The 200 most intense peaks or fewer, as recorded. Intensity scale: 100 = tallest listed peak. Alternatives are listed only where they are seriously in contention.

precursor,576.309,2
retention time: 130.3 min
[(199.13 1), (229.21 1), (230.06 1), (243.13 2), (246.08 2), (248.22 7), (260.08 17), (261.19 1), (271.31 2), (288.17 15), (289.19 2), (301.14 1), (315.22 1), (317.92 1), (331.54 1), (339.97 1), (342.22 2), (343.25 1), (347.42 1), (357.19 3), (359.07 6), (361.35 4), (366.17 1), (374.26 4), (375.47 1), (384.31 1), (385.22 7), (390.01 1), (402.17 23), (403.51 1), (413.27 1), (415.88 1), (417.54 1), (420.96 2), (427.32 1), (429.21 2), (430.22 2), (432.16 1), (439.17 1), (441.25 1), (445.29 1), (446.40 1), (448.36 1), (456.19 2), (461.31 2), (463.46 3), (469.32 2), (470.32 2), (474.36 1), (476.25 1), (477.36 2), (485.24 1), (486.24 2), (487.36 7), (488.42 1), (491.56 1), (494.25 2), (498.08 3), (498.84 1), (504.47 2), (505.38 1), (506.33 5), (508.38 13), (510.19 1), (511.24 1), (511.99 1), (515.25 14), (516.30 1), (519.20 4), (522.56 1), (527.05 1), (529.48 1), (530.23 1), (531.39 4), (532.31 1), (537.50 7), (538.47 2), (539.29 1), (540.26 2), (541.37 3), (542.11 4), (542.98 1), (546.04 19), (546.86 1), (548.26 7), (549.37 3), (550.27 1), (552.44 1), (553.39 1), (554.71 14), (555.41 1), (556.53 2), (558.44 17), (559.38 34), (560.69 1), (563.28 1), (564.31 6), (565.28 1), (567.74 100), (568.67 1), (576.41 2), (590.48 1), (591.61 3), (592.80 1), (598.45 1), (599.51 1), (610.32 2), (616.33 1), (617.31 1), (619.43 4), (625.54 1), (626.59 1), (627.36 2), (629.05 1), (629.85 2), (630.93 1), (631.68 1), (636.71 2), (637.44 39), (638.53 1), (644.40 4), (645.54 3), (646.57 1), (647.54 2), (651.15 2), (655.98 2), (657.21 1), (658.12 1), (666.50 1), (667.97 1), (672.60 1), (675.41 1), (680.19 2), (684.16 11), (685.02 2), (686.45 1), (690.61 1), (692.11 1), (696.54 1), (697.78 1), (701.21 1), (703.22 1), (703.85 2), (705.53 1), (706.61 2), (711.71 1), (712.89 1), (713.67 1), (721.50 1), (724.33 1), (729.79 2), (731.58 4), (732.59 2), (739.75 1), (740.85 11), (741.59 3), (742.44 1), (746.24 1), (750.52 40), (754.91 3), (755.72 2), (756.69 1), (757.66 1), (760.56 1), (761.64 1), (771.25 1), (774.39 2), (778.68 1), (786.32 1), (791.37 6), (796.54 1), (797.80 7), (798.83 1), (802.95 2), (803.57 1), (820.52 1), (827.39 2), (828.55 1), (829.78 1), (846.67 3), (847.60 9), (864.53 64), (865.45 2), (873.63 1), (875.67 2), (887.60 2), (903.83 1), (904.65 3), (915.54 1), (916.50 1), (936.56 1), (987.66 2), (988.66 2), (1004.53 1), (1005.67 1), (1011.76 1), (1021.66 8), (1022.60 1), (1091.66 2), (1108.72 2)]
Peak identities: 248.22 y2 | 260.08 a2 | 288.17 b2 | 361.35 y3 | 374.26 a3 | 385.22 b3-17 | 402.17 b3 | 506.33 y8^2 | 508.38 y4 | 515.25 b4 | 516.30 b4 iso1 | 567.74 parent-18^2 | 619.43 y5-18 | 627.36 b5-17 | 637.44 y5 | 638.53 y5 iso1 | 644.40 b5 | 750.52 y6 | 774.39 b6-17 | 791.37 b6 | 864.53 y7 | 865.45 y7 iso1
Peptide matches:
1. [Delta:H(2)C(2)]-NFNIEFITK: 0.75

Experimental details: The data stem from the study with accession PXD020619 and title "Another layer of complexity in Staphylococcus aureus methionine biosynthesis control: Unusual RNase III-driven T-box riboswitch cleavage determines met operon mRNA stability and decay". Sample: Staphylococcus aureus subsp. aureus str. Newman. The sample: strain: Newman; material: cells; medium: chemically defined medium without methionine; treatment: methionine addition after methionine deprivation; dose: 10 mM methionine; time: 240 min after methionine addition; method: Orbitrap Elite, label-free. Proteins were cut into peptides with trypsin. Fragmentation | CID. MS2 resolution: low (0.5 m/z tolerance).